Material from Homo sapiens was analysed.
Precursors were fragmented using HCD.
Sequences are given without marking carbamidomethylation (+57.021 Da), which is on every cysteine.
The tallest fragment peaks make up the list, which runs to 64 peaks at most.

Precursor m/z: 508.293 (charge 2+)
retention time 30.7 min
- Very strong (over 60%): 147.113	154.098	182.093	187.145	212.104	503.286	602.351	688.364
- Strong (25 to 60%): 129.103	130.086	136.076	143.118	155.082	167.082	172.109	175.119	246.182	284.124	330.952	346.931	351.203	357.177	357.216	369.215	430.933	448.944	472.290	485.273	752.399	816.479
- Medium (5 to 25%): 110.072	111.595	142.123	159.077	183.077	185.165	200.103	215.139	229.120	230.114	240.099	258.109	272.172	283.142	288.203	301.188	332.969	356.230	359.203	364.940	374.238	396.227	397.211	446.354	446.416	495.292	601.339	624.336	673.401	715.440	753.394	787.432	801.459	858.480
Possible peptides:
1. QATLVEQVK (prob. 99%)
Mods: none
Matched intensity: 45%
From protein: Serine/Arginine-related protein 53 (RSRC1, Q96IZ7)
Location: 219-227
Organism: Homo sapiens
Observed mass: 1014.571 Da
Identified fragments: y1 (147.113), y2 (246.182), y3 (374.238), y4 (503.286), y5 (602.351), y6 (715.440), y7 (816.479), b2 (200.103), y1-18 (129.103), y1-17 (130.086), y3-18 (356.230), y3-17 (357.216), y4-18 (485.273), b2-18 (182.093), b2-17 (183.077), b3-18 (283.142), b3-17 (284.124), b4-18 (396.227), b4-17 (397.211), b5-18 (495.292), b6-18 (624.336), b7-18 (752.399), a2 (172.109), int. VEQ (357.177)